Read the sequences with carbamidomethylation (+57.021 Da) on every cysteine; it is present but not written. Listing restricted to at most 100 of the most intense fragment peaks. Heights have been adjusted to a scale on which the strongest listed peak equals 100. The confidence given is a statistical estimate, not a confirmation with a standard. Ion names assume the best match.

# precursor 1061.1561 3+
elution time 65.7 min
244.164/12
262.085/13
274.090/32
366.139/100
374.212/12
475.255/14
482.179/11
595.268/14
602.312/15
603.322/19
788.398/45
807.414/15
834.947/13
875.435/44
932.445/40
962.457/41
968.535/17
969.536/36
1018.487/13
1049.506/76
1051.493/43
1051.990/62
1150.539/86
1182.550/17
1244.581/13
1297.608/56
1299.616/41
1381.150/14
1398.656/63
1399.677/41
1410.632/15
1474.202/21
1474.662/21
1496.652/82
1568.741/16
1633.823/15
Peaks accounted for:
374.212 y3 +AQR
475.255 y4 +T
603.322 y5 +Q
788.398 y7 +GQ
875.435 y8 +S
962.457 y9 +S
1049.506 y10 +S
1150.539 y11 +T
1297.608 y12 +F
1398.656 y13 +T
1568.741 y15 +GL
262.085 b2 +CT
Assignment: CTPGSGKDYAGVFSDAGLTFTSSSGQQTAQR (fairly confident)
PTMs: only the fixed ones; Molecular formula: C133H205N39O50S; Monoisotopic mass: 3180.4418 Da; Explained intensity: 41%; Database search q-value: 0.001; Cleavage: one end was not made by the enzyme

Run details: The biological source of the sample is Homo sapiens. The sample: material: depleted plasma; treatment: adalimumab; clinical group: axial spondyloarthritis, non-responder. The sample was digested using trypsin. Measurements were performed with Q Exactive HF as the instrument.